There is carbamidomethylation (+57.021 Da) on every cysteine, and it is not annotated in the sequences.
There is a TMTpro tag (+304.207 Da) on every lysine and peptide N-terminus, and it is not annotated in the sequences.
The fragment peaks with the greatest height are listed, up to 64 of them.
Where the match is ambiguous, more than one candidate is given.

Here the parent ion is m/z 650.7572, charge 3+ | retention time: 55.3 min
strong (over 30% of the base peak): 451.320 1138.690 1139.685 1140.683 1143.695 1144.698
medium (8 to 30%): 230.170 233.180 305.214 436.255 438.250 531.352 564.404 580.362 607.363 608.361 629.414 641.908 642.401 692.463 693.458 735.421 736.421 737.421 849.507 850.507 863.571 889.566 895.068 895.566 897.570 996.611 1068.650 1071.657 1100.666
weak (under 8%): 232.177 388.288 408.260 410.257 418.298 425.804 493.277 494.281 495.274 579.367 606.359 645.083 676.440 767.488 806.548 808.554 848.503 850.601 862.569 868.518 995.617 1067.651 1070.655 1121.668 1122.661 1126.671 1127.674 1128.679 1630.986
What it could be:
* IKPNPVLEK: good
Modifications: only the fixed ones
Molecular formula: C72[13C]21H159N15[15N]6O22
Mass error: +0.1 ppm
Protein: Ceramide synthase 4 (Cers4, Q9D6J1)
Measured neutral mass: 1949.250 Da
Order taken from the database: P3-N4, P5-V6
Fragment annotation: {"451.320": "y1", "305.214": "intact tag", "580.362": "y2", "889.566": "y5", "531.352": "b4^2", "629.414": "b6^2", "1100.666": "y7", "425.804": "b2^2", "418.298": "b1", "850.601": "b2", "645.083": "precursor-17^3"}

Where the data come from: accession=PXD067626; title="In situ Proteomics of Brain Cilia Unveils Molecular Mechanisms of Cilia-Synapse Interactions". The sample analysed here came from Mus musculus. Conditions of this sample: extract: streptavidin-enriched biotinylated proteins; fraction: fraction 10. Proteins were cut into peptides with trypsin. Fragmented using HCD.